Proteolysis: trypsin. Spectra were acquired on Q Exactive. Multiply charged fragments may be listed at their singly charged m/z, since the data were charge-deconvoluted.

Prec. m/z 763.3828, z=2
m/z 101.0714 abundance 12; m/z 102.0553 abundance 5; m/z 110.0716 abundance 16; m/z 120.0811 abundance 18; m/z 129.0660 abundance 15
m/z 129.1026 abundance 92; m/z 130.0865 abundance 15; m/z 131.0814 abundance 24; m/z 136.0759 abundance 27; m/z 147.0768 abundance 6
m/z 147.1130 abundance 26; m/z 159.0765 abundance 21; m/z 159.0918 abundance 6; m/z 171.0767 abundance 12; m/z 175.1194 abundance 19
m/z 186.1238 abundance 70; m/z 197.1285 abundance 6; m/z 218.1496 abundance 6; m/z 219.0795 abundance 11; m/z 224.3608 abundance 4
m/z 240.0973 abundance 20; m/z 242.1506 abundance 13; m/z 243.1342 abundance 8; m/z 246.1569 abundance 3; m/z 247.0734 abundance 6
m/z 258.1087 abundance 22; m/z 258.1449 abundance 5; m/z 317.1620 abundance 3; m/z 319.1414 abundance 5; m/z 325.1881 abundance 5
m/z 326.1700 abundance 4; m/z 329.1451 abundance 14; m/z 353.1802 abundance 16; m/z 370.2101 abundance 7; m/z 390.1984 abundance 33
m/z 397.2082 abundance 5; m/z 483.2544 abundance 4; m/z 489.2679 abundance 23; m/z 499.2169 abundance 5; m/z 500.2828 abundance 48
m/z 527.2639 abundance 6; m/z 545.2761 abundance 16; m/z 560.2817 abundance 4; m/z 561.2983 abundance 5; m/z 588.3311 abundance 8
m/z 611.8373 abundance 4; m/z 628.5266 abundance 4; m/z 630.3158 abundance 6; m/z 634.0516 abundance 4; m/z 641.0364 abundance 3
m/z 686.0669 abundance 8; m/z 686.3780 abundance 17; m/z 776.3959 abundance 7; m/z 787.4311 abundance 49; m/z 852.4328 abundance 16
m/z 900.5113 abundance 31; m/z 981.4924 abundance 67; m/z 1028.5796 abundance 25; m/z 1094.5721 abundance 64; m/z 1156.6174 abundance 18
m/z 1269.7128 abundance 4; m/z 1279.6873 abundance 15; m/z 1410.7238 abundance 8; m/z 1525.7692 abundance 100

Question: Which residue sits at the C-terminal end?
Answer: It is lysine (K).

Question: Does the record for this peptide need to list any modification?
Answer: No modification to report.

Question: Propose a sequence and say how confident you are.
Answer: DMGKIETYVVGGEK
Conf.: 99%

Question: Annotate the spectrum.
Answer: y_1+ (147.1130); y_4+ (390.1984); y_5+ (489.2679); y_6+ (588.3311); y_8+ (852.4328); y_9+ (981.4924); y_10+ (1094.5721); y_11++ (611.8373); y_12+ (1279.6873); y_13+ (1410.7238); b_2+ (247.0734); b_5+ (545.2761); y_1-H2O+ (129.1026); y_1-NH3+ (130.0865); y_2-H2O+ (258.1449); b_5-H2O+ (527.2639); b_10-NH3++ (560.2817); a_2+ (219.0795); int. MGK (317.1620); immonium E (102.0553); immonium Y (136.0759)

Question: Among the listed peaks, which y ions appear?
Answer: y1, y4, y5, y6, y8, y9, y10, y11, y12 and y13.

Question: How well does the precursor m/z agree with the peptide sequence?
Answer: Against the calculated m/z of 763.3820, the error is +1.1 ppm.